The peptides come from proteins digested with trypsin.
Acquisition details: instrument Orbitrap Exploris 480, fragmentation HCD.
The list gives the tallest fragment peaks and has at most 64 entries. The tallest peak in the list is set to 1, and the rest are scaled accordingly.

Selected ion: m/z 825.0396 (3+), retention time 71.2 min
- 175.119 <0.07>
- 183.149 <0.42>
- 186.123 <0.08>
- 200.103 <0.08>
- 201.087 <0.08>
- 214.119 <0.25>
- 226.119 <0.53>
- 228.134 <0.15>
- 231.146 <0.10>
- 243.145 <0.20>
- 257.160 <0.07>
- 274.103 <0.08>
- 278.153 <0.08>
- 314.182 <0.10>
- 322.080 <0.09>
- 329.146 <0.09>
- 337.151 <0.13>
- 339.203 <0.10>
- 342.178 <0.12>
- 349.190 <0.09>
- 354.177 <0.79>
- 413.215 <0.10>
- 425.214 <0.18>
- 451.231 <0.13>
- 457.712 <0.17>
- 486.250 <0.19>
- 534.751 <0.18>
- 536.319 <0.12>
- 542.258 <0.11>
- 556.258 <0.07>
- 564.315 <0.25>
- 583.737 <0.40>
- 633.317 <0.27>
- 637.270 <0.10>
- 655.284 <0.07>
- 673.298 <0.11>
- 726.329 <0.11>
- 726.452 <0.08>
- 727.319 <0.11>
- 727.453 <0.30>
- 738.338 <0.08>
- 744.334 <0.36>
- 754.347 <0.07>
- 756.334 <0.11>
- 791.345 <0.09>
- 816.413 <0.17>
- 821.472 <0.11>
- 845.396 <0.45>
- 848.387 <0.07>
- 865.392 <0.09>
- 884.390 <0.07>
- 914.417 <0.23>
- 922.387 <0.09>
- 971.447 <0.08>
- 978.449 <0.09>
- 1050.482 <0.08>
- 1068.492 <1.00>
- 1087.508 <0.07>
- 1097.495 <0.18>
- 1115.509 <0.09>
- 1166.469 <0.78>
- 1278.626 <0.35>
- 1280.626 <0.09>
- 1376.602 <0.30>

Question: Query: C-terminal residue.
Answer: Lysine (K)

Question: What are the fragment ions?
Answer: 278.153 y2, 349.190 y3, 486.250 y4, 633.317 y5, 845.396 y7, 1166.469 y10, 583.737 y10 2+, 1376.602 y12, 865.392 y15 2+, 214.119 b3, 342.178 b4, 413.215 b5, 542.258 b6, 673.298 b7, 744.334 b8, 1097.495 b11, 914.417 y8-H3PO4, 457.712 y8-H3PO4 2+, 971.447 y9-H3PO4, 1068.492 y10-H3PO4, 534.751 y10-H3PO4 2+, 1278.626 y12-H3PO4, 655.284 b7-H2O, 726.329 b8-H2O, 186.123 a3, 314.182 a4, 200.103 internal-QA, 201.087 internal-AE, 226.119 internal-PQ, 228.134 internal-VQ, 322.080 internal-PGS(+79.97), 329.146 internal-QAE, 339.203 internal-QPI, 354.177 internal-PQQ, 425.214 internal-APQQ, 451.231 internal-PQQP, 564.315 internal-PQQPI

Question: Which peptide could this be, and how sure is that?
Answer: GGVQAEMAPQQPIPGS(+79.97)PDFHAMK
Conf.: very high

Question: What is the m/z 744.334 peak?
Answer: m/z 744.334 is b8: the first 8 residues (GGVQAEMA), charge 1+.